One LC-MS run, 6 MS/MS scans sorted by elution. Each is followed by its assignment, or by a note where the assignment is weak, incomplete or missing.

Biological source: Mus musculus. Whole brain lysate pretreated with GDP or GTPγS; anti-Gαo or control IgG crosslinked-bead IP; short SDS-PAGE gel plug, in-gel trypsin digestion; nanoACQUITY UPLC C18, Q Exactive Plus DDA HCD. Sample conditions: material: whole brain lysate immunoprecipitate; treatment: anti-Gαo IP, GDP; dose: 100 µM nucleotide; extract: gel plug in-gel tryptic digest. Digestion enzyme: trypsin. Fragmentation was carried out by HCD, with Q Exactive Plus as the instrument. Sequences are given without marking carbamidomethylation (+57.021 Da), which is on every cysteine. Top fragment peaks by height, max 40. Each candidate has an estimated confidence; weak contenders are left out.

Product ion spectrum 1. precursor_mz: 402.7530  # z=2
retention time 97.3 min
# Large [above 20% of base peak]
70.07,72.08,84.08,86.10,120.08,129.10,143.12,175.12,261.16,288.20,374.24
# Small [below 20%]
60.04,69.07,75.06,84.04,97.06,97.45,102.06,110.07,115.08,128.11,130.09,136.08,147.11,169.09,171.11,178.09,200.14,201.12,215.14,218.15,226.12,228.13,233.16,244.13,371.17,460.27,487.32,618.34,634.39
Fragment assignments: [(147.11, "y(1)"), (261.16, "y(2)"), (374.24, "y(3)"), (487.32, "y(4)"), (634.39, "y(5)"), (171.11, "b(2)"), (129.10, "y(1)-H2O"), (130.09, "y(1)-NH3"), (244.13, "y(2)-NH3"), (143.12, "a(2)"), (200.14, "int IN-CO"), (228.13, "int IN"), (84.08, "Imm-K-NH3"), (86.10, "Imm-L/I"), (120.08, "Imm-F")]
Peptide call: GIFLINK (strong, 85%)
Mods: none
Intensity explained: 64%
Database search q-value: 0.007

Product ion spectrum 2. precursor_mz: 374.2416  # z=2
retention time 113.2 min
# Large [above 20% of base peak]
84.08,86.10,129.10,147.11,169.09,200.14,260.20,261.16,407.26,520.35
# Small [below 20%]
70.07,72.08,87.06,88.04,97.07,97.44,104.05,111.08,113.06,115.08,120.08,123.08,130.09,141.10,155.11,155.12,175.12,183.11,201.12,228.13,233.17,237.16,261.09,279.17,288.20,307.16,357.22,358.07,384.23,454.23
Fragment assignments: nothing assigned
Peptide call: none found

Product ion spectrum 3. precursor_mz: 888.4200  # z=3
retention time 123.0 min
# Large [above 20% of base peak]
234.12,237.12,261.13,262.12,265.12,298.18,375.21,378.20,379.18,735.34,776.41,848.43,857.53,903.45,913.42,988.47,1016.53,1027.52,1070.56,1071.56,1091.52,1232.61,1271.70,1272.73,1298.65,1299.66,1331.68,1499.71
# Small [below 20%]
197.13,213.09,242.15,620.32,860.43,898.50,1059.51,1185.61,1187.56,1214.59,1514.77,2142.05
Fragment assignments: nothing assigned
Peptide call: unidentified

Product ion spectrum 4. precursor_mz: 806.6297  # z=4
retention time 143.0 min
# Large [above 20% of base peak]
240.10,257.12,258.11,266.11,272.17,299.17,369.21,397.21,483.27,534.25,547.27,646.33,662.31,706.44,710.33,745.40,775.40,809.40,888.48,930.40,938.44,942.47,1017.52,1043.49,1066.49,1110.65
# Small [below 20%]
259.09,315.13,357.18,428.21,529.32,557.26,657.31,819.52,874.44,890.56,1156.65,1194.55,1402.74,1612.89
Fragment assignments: nothing assigned
Peptide call: unknown

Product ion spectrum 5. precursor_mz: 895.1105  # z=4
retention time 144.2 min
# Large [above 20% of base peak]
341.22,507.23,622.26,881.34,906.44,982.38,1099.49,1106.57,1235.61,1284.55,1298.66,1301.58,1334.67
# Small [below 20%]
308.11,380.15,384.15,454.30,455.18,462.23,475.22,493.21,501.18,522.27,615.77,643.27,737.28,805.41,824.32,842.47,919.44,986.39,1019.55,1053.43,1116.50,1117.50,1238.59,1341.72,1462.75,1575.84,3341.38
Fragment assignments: nothing assigned
Peptide call: no confident match
Seems to contain ions of: LVLQVESLTTELSAER (2+, m/z 894.49): b(4) 454.30, y(4) 462.23, y(7) 805.41, y(10) 1106.57, y(11) 1235.61, y(13) 1462.75

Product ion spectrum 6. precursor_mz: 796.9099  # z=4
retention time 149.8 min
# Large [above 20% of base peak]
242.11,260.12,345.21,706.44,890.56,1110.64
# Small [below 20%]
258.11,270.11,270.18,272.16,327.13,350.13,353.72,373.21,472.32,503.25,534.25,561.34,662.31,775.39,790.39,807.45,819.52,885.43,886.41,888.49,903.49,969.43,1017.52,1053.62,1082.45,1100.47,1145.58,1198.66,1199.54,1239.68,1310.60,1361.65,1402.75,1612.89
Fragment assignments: nothing assigned
Peptide call: unidentified